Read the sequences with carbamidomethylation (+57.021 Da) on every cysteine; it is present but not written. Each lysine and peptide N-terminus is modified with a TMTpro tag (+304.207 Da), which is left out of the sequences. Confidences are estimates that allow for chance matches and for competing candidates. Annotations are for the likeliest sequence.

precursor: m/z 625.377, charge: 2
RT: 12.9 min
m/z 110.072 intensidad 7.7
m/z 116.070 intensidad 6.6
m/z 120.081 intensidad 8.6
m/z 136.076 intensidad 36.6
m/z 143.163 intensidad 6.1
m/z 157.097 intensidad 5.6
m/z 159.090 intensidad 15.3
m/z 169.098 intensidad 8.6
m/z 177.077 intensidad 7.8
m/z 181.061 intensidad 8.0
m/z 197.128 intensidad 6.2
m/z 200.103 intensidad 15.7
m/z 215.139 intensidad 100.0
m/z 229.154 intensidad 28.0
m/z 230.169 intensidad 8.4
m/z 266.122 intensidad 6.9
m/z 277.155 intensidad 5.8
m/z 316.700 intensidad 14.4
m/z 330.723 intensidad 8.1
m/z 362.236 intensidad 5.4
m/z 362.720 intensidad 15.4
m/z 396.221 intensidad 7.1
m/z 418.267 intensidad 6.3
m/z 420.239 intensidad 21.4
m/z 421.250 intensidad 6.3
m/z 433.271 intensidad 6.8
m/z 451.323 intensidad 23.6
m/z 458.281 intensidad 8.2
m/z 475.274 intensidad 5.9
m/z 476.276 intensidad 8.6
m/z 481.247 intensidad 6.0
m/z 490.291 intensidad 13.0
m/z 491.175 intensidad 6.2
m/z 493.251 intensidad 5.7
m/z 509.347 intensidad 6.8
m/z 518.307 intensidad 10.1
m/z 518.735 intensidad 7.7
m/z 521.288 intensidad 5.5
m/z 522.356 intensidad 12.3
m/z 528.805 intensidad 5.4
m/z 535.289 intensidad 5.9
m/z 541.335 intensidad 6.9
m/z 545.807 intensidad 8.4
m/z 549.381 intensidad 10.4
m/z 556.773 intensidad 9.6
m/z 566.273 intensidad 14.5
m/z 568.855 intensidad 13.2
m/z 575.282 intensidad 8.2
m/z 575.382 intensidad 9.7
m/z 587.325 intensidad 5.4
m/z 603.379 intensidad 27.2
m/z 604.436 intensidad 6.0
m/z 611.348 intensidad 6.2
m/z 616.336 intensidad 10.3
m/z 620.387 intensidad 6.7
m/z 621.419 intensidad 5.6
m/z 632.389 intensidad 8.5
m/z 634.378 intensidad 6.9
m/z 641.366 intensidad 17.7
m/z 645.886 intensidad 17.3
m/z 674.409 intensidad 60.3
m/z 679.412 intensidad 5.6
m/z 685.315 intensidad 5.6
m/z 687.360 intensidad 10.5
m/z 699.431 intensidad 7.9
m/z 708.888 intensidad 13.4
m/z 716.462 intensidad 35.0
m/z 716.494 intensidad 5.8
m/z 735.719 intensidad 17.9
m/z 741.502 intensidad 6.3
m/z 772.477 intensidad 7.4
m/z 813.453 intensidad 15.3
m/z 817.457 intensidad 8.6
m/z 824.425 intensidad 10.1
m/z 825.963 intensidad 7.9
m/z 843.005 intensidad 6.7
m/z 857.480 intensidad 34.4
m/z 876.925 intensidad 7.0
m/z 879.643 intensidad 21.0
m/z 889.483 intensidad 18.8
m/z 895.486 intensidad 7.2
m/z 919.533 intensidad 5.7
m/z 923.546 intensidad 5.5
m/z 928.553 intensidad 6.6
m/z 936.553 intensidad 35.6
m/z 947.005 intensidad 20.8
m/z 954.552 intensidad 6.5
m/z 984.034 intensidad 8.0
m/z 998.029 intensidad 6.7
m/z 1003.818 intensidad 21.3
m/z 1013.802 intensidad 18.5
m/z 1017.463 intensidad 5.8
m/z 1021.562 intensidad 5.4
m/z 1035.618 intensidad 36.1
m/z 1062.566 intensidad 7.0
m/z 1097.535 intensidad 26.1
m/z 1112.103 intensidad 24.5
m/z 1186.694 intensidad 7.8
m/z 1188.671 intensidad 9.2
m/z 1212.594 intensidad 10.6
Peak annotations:
* 136.076 = Y immonium
* 197.128 = y2-H2O
* 215.139 = y2
* 433.271 = b1
* 490.291 = b2
* 575.382 = a3
* 603.379 = b3
* 699.431 = b4-NH3
* 716.462 = b4
* 919.533 = b6-NH3
* 936.553 = b6
* 1035.618 = b7
Assignment: QGLLYGVPV (confidence 98%)
Chemical formula: C53[13C]7H97N11[15N]2O15
Intensity explained: 25%
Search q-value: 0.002
Organism: Homo sapiens
Specificity: one end was not made by the enzyme
Order not shown by the fragments: Y5-G6, P8-V9

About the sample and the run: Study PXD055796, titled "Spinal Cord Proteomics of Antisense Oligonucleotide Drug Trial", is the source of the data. Source species: Homo sapiens. Sample details: run type: fraction series; material: spinal cord tissue; extract: high-pH reversed-phase peptide fraction; fraction: 05. The digesting enzyme was trypsin. Instrument and fragmentation method: Orbitrap Astral, HCD.